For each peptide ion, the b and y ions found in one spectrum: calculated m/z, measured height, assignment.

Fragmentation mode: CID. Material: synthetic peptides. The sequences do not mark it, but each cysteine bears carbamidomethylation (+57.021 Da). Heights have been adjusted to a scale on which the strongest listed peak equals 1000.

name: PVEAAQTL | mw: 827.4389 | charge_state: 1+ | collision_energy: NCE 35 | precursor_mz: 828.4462
     Mass abundance       ion
=============================
  326.171       220       b3+
  361.208        30       y3+
  397.208       320       b4+
  468.245       430       b5+
  503.282        40       y5+
  596.304      1000       b6+
  632.325       100       y6+
  697.352       710       b7+
//

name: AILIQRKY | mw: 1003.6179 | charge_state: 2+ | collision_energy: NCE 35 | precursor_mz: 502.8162
     Mass abundance       ion
=============================
  182.081       250       y1+
  185.128       240       b2+
  297.672        10      y4++
  298.213       290       b3+
  310.176       130       y2+
  354.214       160      y5++
  411.297      1000       b4+
  412.279       250      b7++
  466.277       170       y3+
  467.298       190      y7++
  539.355        20       b5+
  594.336       440       y4+
  695.456       300       b6+
  707.420       440       y5+
  820.504       370       y6+
  823.551       170       b7+
//

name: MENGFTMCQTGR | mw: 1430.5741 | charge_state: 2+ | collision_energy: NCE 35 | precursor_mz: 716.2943
     Mass abundance       ion
=============================
  232.140        39       y2+
  261.090       117       b2+
  333.188       104       y3+
  375.133        78       b3+
  376.663        13      y6++
  427.186        13      y7++
  432.155        52       b4+
  461.247       143       y4+
  500.721        52      y8++
  529.231        13      y9++
  579.223       156       b5+
  586.253       390     y10++
  621.277       506       y5+
  650.774        91     y11++
  680.271       195       b6+
  752.318       416       y6+
  811.311       130       b7+
  853.365      1000       y7+
  971.342        39       b8+
 1000.434       208       y8+
 1057.455       234       y9+
 1099.401        52       b9+
 1171.498       416      y10+
 1200.448        52      b10+
 1257.470        26      b11+
 1300.541        26      y11+
//

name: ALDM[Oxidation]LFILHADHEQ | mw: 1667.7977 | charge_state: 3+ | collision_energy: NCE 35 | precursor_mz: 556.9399
     Mass abundance       ion
=============================
  185.128        30       b2+
  368.654        20      y6++
  425.196        20      y7++
  481.738        60      y8++
  535.789        80      b9++
  599.242        20       y5+
  611.814        70     y10++
  685.332        80     y11++
  697.350        20     b12++
  707.343        20       b6+
  736.301        10       y6+
  742.846      1000     y12++
  761.872        30     b13++
  799.388        20     y13++
//

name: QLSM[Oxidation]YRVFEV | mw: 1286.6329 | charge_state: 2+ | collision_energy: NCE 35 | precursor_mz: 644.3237
     Mass abundance       ion
=============================
  242.150        70       b2+
  247.129       120       y2+
  325.187        10      y5++
  329.182        10       b3+
  394.197       130       y3+
  398.195        10      b6++
  476.217        20       b4+
  480.236        20      y7++
  493.266        60       y4+
  521.263        60      b8++
  523.752       100      y8++
  580.294        50      y9++
  585.784      1000      b9++
  649.367        50       y5+
  795.382        70       b6+
  812.430       140       y6+
  894.450       130       b7+
  959.466        50       y7+
 1041.519       220       b8+
 1046.498       280       y8+
//

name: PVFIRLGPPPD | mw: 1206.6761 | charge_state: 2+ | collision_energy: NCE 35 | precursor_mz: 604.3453
     Mass abundance       ion
=============================
  197.128        10       b2+
  328.150        20       y3+
  344.197        10       b3+
  376.208       200      y7++
  425.203        60       y4+
  432.751        10      y8++
  489.300      1000      b9++
  506.285        10      y9++
  537.827        30     b10++
  555.819        20     y10++
  595.309       170       y6+
  613.382        20       b5+
  726.466        20       b6+
  751.410        30       y7+
  783.488        70       b7+
  864.494        30       y8+
  880.540        30       b8+
 1011.562        80       y9+
//

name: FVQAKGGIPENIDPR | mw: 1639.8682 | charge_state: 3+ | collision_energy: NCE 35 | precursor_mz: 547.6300
     Mass abundance       ion
=============================
  175.119        50       y1+
  247.144        90       b2+
  272.172      1000       y2+
  375.203        70       b3+
  387.199       100       y3+
  401.235        40      b8++
  420.714       440      y7++
  446.240        50       b4+
  449.761        20      b9++
  477.256        30      y8++
  500.283        60       y4+
  505.767        30      y9++
  514.282        90     b10++
  534.278        50     y10++
  571.304        90     b11++
  574.335        30       b5+
  598.325        30     y11++
  614.326        90       y5+
  627.846        90     b12++
  631.356        20       b6+
  633.844       100     y12++
  685.359       870     b13++
  688.378        60       b7+
  697.873       340     y13++
  733.886        20     b14++
  743.368        30       y6+
  747.407        50     y14++
  801.462       740       b8+
  840.421        80       y7+
 1027.557        20      b10+
//

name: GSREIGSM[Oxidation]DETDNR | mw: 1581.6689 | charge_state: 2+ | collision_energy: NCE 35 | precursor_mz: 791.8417
     Mass abundance       ion
=============================
  289.162       846       y2+
  505.237       154       y4+
  634.279       692       y5+
  949.404       461       b9+
 1040.395        77       y9+
 1078.447       154      b10+
 1294.522      1000      b12+
//

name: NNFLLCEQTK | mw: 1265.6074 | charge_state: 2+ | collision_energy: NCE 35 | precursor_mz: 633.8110
     Mass abundance       ion
=============================
  229.093       190       b2+
  248.160        50       y2+
  376.162       750       b3+
  489.246       320       b4+
  505.262       200       y4+
  519.768        80      y8++
  576.790        60      y9++
  602.330       260       b5+
  665.292       850       y5+
  762.360        70       b6+
  778.376      1000       y6+
  891.403       920       b7+
 1019.461        50       b8+
 1038.529       440       y8+
 1120.509        80       b9+
//

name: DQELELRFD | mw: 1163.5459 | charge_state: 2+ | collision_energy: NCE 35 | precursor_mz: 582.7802
     Mass abundance       ion
=============================
  244.093       310       b2+
  281.113       490       y2+
  340.174        20      y5++
  373.135       310       b3+
  396.716        30      y6++
  437.214       570       y3+
  442.727       180      b7++
  461.237       120      y7++
  486.219       320       b4+
  516.261       800      b8++
  525.267       200      y8++
  550.298       670       y4+
  615.262       270       b5+
  679.341       740       y5+
  728.346       340       b6+
  792.425       510       y6+
  884.447      1000       b7+
  921.468       560       y7+
 1031.516        60       b8+
//

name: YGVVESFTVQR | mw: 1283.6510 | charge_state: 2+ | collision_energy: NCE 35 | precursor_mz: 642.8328
     Mass abundance       ion
=============================
  320.160       125       b3+
  503.294      1000       y4+
  650.362       125       y5+
  737.394       312       y6+
  866.437       375       y7+
  965.505       250       y8+
 1064.573        62       y9+
//